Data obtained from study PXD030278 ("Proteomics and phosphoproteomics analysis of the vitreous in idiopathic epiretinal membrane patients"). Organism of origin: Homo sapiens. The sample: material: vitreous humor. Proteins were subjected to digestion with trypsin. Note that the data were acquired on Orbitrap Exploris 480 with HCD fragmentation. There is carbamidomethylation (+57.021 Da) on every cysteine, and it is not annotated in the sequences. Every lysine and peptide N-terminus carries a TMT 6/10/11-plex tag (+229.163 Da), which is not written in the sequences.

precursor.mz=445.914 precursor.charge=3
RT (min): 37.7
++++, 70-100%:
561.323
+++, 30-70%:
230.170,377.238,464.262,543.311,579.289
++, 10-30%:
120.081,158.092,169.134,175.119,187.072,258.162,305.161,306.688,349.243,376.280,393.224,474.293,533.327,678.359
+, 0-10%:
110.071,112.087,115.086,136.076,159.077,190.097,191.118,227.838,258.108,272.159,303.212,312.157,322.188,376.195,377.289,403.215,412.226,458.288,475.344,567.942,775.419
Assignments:
y1 175.119
y2 322.188
y3 393.224
y4 464.262
y5 579.289
y6 678.359
b1 377.238
b2 474.293
b3 561.323
y1-NH3 158.092
y2-NH3 305.161
y3-NH3 376.195
b3-H2O 543.311
a1 349.243
a3 533.327
internal DA-CO 159.077
internal DA 187.072
internal DAA 258.108
internal PVD 312.157
imm(R-NH3) 112.087
imm(F) 120.081
intact tag 230.170
Proposed peptides:
* FPSPVDAAFR: 99%
Modified residues: only the fixed ones
Formula: C60[13C]4H95N14[15N]O16
Matched intensity: 78%
From protein: Hemopexin (HPX, P02790)
Taxon: Homo sapiens
Measured neutral mass: 1334.720 Da
Peptide ends: one end was not made by the enzyme